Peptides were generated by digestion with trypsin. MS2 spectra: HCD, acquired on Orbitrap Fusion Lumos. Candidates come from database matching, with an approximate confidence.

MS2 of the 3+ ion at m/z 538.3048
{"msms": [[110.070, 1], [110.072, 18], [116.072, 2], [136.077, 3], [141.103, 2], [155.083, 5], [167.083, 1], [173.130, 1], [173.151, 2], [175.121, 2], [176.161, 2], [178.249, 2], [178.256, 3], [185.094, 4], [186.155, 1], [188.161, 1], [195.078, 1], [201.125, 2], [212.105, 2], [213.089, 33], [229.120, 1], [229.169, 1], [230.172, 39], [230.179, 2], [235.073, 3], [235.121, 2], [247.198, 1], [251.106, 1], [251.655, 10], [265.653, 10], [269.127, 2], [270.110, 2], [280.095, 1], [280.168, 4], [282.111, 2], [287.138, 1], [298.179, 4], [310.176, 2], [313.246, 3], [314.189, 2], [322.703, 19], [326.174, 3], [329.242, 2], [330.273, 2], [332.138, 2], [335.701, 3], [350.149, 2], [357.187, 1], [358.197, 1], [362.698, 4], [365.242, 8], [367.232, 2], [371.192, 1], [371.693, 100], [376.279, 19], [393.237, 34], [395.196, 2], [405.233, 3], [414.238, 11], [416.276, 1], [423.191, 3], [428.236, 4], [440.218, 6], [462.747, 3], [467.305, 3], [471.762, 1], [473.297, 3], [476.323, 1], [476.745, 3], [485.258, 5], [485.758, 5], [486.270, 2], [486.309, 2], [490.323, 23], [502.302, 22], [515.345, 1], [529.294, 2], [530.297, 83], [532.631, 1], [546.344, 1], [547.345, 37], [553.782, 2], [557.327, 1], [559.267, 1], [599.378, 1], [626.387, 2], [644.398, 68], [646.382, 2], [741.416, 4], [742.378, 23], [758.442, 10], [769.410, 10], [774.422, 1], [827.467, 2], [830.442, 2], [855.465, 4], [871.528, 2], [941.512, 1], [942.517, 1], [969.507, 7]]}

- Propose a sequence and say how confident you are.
    [TMT6plex]-YHPDINPGNK[TMT6plex] 0.99

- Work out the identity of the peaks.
  * 110.072 = imm. H
* 136.077 = imm. Y
* 155.083 = PG internal
* 185.094 = PD-CO internal
* 201.125 = DI-CO internal
* 212.105 = NP internal
* 213.089 = PD internal
* 229.120 = DI internal
* 230.172 = cleaved tag
* 235.121 = HP internal
* 265.653 = b2++
* 269.127 = NPG internal
* 314.189 = y4-NH3++
* 322.703 = y4++
* 326.174 = PDI internal
* 350.149 = HPD internal
* 365.242 = a1
* 371.693 = b4++
* 376.279 = y1
* 393.237 = b1
* 428.236 = b5++
* 440.218 = PDIN internal
* 473.297 = y2-NH3
* 476.745 = b6-NH3++
* 485.258 = b6++
* 485.758 = b6++ isotope
* 490.323 = y2
* 502.302 = a2
* 530.297 = b2
* 532.631 = precursor-NH3+++
* 547.345 = y3
* 553.782 = b8-NH3++
* 626.387 = y4-H2O
* 644.398 = y4
* 741.416 = y5-NH3
* 742.378 = b4
* 758.442 = y5
* 827.467 = a5
* 855.465 = b5
* 871.528 = y6
* 941.512 = a6
* 942.517 = a6 isotope
* 969.507 = b6

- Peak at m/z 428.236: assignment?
  That's b5++ at m/z 428.236, in other words the first 5 residues (YHPDI), charge 2+.

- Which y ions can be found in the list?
  y1, y2, y3, y4, y5 and y6.